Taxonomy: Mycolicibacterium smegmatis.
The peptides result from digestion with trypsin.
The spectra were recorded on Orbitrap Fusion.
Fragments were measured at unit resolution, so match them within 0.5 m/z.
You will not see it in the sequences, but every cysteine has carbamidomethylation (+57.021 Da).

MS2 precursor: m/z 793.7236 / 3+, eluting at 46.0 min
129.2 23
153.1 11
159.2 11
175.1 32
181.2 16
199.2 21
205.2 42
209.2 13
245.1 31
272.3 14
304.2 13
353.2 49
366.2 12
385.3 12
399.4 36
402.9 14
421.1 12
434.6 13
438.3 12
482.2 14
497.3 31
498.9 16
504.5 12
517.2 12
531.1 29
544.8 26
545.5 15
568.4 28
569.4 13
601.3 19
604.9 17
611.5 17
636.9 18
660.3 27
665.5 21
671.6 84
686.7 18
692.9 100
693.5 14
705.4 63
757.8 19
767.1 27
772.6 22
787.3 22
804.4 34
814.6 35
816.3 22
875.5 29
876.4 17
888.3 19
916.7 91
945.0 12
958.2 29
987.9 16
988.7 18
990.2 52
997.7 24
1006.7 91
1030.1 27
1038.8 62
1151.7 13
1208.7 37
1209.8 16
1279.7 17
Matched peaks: {"y1": 175.1, "y4": 497.3, "y5": 568.4, "y6": 705.4, "y6^2": 353.2, "y7": 804.4, "y7^2": 402.9, "y8": 875.5, "y8^2": 438.3, "y9": 988.7, "y10": 1151.7, "y11": 1208.7, "y12": 1279.7, "y14^2": 757.8, "y16^2": 814.6, "y17^2": 888.3, "y18^2": 916.7, "y18^3": 611.5, "y19^2": 990.2, "y20^2": 1038.8, "y20^3": 692.9, "b2": 205.2, "b3": 304.2, "y11^2 or b18^3": 604.9, "y5+i": 569.4, "y8+i": 876.4, "y11+i": 1209.8}
Rank 1: FGVPM[+15.9949]GFGGPHAGYLAVHANHAR
Conf.: very high
Calculated mass: 2378.1491 Da
Error: -0.0 ppm
Intensity explained: 51%
Bond coverage: 17 of 22
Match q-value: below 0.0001
Source protein: Glycine dehydrogenase (decarboxylating) (gcvP, A0QYF7)
Organism: Mycolicibacterium smegmatis
Neutral mass: 2378.149 Da